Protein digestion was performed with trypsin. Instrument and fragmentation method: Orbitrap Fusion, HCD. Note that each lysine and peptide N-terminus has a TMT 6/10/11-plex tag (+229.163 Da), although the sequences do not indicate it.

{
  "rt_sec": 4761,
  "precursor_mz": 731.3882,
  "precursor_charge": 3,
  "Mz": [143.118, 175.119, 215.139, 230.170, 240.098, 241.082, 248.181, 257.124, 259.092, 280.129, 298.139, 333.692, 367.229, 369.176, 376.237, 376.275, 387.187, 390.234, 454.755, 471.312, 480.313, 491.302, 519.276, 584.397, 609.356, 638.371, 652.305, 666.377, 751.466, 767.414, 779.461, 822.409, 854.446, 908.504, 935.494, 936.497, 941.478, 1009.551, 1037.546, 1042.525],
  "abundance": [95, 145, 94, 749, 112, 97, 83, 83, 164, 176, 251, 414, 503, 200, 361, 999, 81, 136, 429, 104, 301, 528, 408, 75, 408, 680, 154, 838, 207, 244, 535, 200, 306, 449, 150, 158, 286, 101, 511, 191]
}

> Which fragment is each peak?
376.28 -> y1 | 491.30 -> y2 | 638.37 -> y3 | 767.41 -> y4 | 854.45 -> y5 | 941.48 -> y6 | 1042.53 -> y7 | 367.23 -> b1 | 480.31 -> b2 | 609.36 -> b3 | 666.38 -> b4 | 333.69 -> b4^2 | 779.46 -> b5 | 390.23 -> b5^2 | 908.50 -> b6 | 454.76 -> b6^2 | 1037.55 -> b7 | 519.28 -> b7^2 | 751.47 -> a5 | 1009.55 -> a7 | 215.14 -> internal-LT | 241.08 -> internal-EE-H2O | 259.09 -> internal-EE | 230.17 -> tag ion

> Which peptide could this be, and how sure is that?
HIEGIEELTSSEFDK
Certainty: very high, 99%

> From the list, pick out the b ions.
b1, b2, b3, b4, b5, b6 and b7.

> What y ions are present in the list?
y1, y2, y3, y4, y5, y6 and y7.

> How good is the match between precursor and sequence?
Theoretical m/z = 731.3878, thus error = +0.6 ppm.

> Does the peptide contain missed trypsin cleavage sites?
Missed sites: 0.